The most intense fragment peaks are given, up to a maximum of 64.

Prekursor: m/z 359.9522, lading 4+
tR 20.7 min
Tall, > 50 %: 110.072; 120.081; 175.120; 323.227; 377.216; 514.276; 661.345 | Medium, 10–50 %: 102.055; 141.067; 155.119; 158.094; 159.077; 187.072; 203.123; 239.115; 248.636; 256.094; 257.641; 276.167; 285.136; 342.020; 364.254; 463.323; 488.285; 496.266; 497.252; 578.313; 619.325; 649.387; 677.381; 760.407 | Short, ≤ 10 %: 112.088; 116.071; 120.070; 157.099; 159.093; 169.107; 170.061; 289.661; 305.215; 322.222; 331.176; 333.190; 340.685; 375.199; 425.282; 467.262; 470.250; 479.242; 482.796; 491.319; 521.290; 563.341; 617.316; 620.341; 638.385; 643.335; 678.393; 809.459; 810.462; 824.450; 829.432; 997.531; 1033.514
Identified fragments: 102.055 = imm E, 110.072 = imm H, 112.088 = imm R-NH3, 120.081 = imm F, 158.094 = y1-NH3, 159.077 = int. GE-CO, 175.120 = y1, 187.072 = int. GE, 239.115 = int. HT, 248.636 = y4-H2O++, 257.641 = y4++, 276.167 = y2, 285.136 = int. FH, 305.215 = whole tag, 331.176 = y5++, 377.216 = y3, 496.266 = y4-H2O, 497.252 = y4-NH3, 514.276 = y4, 643.335 = y5-H2O, 649.387 = a4, 661.345 = y5, 677.381 = b4, 760.407 = y6, 829.432 = y7-H2O, 1033.514 = y9
Potential peptides:
* (tmtpro)-VGESVFHTTR (0.99)
Modifications: a TMTpro tag on the N-terminus; Chemical formula: C57[13C]7H102N16[15N]2O19; Precursor mass error: +3.7 ppm; Cleavages seen: 7 of 9; Taxon: Mus musculus

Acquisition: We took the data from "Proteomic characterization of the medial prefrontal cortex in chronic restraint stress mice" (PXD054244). Sample source (organism): Mus musculus. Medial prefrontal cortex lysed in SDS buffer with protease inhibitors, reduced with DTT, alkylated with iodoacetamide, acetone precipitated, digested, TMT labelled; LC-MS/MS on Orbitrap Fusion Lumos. Digest: trypsin. Measurements were performed with Orbitrap Fusion Lumos as the instrument.